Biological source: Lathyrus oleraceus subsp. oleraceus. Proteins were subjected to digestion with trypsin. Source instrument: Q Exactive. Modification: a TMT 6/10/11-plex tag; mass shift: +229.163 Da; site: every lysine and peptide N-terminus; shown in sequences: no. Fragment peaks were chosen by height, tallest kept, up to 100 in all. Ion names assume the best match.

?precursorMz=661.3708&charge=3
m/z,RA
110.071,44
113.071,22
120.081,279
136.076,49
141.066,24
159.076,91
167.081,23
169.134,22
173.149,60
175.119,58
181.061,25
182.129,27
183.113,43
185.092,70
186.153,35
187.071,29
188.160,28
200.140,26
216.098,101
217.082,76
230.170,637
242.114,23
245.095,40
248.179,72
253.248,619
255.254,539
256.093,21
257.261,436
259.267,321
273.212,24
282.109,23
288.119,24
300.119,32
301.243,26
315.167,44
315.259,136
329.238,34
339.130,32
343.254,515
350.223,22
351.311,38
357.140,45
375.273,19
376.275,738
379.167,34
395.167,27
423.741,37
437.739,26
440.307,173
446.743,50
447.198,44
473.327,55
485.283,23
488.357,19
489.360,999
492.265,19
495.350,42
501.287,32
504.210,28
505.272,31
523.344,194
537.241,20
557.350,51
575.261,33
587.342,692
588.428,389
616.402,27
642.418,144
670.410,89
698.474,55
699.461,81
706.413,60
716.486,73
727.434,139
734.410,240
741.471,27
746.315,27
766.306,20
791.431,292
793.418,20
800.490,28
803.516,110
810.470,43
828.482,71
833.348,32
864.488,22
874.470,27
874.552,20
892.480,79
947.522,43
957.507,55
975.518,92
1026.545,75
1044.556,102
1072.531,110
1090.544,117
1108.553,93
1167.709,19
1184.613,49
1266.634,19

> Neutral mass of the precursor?
Mass (neutral) 1981.091 Da, computed as (m/z − 1.00728) × 3.

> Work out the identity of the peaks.
120.081: imm(F), 141.066: int GT-H2O, 159.076: int GT, 187.071: int DA, 216.098: int SQ, 217.082: int TD, 230.170: whole tag, 245.095: int PM(+15.99), 288.119: int TDA, 315.167: int SQV, 315.259: a1, 343.254: b1, 376.275: y1, 440.307: b2, 489.360: y2, 523.344: b3-CH4SO, 587.342: b3, 588.428: y3, 670.410: b4-CH4SO, 698.474: y4-H2O, 699.461: y4-NH3, 706.413: a4, 716.486: y4, 727.434: b5-CH4SO, 734.410: b4, 791.431: b5, 803.516: y5, 828.482: b6-CH4SO, 864.488: a6, 874.470: b6-H2O, 874.552: y6, 892.480: b6, 975.518: b7-H2O, 1044.556: b8-CH4SO, 1090.544: b8-H2O, 1108.553: b8, 1266.634: b10

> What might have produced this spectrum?
LPM(+15.99)FGTTDASQVLK, very strong, 99%